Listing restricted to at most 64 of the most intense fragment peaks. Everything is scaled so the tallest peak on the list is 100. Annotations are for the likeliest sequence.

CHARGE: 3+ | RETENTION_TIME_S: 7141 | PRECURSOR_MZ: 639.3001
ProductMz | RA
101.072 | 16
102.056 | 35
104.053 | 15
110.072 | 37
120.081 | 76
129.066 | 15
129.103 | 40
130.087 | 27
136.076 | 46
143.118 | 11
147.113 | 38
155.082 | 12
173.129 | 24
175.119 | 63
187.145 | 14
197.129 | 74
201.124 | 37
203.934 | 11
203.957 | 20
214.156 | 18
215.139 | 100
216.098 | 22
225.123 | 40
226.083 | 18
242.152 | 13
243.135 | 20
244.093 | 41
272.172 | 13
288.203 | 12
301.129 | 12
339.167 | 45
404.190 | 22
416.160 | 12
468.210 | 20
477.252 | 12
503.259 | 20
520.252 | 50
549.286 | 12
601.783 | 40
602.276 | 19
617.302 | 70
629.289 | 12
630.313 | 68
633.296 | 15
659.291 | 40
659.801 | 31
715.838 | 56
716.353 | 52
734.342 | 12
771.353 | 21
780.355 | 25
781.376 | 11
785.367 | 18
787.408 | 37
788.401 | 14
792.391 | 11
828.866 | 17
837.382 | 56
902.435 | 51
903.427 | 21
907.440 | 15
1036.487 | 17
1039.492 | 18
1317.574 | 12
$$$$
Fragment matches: a2 = 215.139; y5 = 617.302; y1 = 175.119; y14++ = 837.382; y12++ = 715.838; y8 = 902.435; y9++ = 520.252; immonium Y = 136.076; b3-H2O = 339.167; internal-NE = 244.093; y10++ = 601.783; b2-H2O = 225.123; y11++ = 659.291; immonium H = 110.072; y7 = 787.408; a1 = 102.056; y13++ = 780.355; y3 = 404.190; internal-NE-CO = 216.098; y13-H2O++ = 771.353; b2 = 243.135; y4 = 503.259; b4-H2O = 468.210; y9 = 1039.492; internal-NE-H2O = 226.083; y14-NH3++ = 828.866; precursor-H2O+++ = 633.296; internal-YH = 301.129; internal-DYH = 416.160; y11 = 1317.574
Candidate sequences:
- ELNELDYHDAVNVNDR (confidence 99%)
Modifications: none; Formula: C80H122N24O31; Precursor error: +4.0 ppm; Intensity explained: 57%; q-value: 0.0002; From protein: Alpha-actinin-2 (ACTN2, P35609); Residues whose order the peaks leave open: E1-L2, A10-V11, N14-D15

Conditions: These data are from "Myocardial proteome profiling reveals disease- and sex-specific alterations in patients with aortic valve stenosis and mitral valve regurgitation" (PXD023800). The sample was obtained from Homo sapiens. Conditions of this sample: run type: pooled QC; method: Q Exactive HF-X, label-free data-dependent acquisition, unfractionated. Cleavage enzyme: trypsin. Peptides were fragmented with HCD.